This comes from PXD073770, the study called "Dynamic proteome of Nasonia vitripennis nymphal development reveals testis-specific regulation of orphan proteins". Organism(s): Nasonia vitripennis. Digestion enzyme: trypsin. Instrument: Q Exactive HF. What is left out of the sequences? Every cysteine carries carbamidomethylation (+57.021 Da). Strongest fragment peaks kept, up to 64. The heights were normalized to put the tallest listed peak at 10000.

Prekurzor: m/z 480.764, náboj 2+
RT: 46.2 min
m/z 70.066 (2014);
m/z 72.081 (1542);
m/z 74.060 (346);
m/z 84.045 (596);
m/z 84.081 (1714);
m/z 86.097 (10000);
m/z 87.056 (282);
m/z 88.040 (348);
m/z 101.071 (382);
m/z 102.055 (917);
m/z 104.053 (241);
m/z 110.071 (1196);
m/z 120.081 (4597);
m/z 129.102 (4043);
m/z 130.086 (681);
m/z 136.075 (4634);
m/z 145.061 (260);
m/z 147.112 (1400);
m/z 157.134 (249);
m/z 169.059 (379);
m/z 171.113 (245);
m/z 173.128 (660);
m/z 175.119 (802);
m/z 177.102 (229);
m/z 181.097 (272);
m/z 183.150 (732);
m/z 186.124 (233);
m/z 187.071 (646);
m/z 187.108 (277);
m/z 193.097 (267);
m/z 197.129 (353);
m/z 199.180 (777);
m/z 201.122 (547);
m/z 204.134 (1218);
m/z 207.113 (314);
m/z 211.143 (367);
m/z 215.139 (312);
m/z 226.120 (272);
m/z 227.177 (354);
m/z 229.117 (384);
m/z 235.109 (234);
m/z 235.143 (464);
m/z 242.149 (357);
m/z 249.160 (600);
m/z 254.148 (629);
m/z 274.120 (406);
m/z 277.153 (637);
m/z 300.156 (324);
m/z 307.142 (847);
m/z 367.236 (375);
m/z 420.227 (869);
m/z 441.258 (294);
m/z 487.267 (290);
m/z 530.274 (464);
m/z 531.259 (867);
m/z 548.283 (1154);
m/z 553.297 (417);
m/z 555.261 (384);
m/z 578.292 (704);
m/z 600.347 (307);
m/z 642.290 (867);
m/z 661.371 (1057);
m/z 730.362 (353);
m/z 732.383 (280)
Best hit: EGIIQLCK
ID confidence: 99%
Elemental formula: C41H73N11O13S
Explained intensity: 45%
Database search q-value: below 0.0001
Observed mass: 959.513 Da
Stretches of unproven order: E1-G2
Fragment matches: 84.05: E-H2O immonium | 84.08: K-NH3 immonium | 86.10: L/I immonium | 101.07: Q immonium | 102.06: a1 | 129.10: y1-H2O | 130.09: y1-NH3 | 147.11: y1 | 169.06: b2-H2O | 187.07: b2 | 300.16: b3 | 307.14: y2 | 420.23: y3 | 530.27: y4-H2O | 531.26: y4-NH3 | 548.28: y4 | 661.37: y5